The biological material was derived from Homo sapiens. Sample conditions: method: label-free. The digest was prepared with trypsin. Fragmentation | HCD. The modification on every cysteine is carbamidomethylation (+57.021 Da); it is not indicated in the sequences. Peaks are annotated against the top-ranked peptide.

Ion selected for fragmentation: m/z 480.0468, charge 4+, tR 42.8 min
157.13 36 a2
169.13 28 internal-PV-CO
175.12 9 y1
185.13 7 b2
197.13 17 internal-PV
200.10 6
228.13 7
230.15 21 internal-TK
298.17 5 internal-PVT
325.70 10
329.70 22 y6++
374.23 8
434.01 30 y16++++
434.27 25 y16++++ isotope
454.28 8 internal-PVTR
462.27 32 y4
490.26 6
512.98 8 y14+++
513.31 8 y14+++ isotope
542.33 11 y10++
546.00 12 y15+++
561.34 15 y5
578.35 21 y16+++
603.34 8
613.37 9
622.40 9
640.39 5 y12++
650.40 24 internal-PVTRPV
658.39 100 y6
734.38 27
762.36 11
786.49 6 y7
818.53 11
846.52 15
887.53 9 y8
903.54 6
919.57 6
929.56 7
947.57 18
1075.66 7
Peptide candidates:
* AIPVTRPVPVTKPVTVSR	firm, 99%
Modifications: none; Formula: C87H153N25O23; Matched intensity: 73%; Backbone bonds with an ion: 11 of 17; Protein match: Zinc finger protein 512B (ZNF512B, Q96KM6); Protein positions: 227-244; Species: Homo sapiens; Neutral mass: 1916.158 Da; Order not fixed by the main ion series: A1-I2, T5-R6, P7-V8, P9-V10, T15-S17